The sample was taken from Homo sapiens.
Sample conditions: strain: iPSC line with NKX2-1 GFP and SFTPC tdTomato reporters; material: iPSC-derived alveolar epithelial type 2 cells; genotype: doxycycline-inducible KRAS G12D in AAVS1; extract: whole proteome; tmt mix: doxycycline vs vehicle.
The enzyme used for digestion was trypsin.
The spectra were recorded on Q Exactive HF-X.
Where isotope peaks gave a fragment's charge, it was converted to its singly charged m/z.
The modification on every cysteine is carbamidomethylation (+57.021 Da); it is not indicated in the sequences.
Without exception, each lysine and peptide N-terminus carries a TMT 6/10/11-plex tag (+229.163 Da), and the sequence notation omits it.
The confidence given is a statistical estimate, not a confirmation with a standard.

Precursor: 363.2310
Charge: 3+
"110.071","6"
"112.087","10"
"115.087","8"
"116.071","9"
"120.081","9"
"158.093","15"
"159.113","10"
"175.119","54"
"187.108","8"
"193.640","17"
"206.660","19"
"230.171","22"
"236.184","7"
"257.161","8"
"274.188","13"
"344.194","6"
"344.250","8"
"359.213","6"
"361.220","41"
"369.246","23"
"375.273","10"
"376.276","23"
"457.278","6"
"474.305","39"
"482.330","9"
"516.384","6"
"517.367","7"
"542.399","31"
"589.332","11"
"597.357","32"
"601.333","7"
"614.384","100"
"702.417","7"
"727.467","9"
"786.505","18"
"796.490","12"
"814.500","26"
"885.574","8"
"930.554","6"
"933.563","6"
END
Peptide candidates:
  RLDLSVR (99%)
Modified residues: only the fixed ones; Molecular formula: C44[13C]4H87N14[15N]O13; Calculated monoisotopic mass: 1086.6712 Da; Source protein: Leucine-rich PPR motif-containing protein, mitochondrial (LRPPRC, P42704); Residues: 89-95; Observed mass: 1086.671 Da
Peaks accounted for: y1 (175.119), y2 (274.188), y3 (361.220), y4 (474.305), y5 (589.332), y6 (702.417), b1^2 (193.640), b3 (614.384), b4 (727.467), b5 (814.500), y1-NH3 (158.093), y2-NH3 (257.161), y3-NH3 (344.194), b2-NH3 (482.330), b3-NH3 (597.357), b5-H2O (796.490), a5 (786.505), internal-SV-CO (159.113), internal-SV (187.108), immonium R-NH3 (112.087), whole tag (230.171)